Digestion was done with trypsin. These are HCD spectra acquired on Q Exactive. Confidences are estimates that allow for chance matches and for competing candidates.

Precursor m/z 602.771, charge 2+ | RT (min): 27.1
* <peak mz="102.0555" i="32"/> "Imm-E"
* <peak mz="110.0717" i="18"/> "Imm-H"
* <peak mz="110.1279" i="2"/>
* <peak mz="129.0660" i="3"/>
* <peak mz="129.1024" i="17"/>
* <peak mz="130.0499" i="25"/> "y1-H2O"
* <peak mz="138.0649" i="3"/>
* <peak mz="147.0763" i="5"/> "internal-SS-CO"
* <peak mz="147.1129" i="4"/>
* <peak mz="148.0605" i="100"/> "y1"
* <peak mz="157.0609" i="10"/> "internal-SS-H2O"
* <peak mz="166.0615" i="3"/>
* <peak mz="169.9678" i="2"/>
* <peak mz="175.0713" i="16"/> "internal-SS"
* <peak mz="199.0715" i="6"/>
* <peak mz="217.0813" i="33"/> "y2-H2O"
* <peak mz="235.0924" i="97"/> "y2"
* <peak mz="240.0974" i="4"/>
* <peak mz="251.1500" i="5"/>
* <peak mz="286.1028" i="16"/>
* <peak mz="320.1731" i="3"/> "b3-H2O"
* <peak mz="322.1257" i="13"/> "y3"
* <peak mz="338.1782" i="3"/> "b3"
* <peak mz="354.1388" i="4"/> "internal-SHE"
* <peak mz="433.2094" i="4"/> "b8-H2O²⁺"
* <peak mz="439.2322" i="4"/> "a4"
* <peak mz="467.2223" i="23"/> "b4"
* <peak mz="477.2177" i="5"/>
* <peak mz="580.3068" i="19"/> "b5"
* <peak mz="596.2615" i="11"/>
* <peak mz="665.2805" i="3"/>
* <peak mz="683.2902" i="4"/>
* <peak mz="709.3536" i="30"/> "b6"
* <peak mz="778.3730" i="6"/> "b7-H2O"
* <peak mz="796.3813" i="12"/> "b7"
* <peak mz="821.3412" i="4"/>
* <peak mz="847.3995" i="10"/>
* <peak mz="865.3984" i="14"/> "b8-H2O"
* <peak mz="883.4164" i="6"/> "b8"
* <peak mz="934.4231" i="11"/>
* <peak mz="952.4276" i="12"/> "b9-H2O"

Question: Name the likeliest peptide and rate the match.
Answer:
- ISHELESSSSE	high

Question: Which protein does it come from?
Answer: Osteopontin (Spp1, P10923), residues 282 to 292.

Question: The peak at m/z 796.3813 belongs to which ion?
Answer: The signal at m/z 796.3813 is annotated b7: the first 7 residues (ISHELES), charge 1+.

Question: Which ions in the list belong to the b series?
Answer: b3, b4, b5, b6, b7 and b8.

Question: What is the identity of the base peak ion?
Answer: m/z 148.0605 represents y1, namely the last residue (E), charge 1+.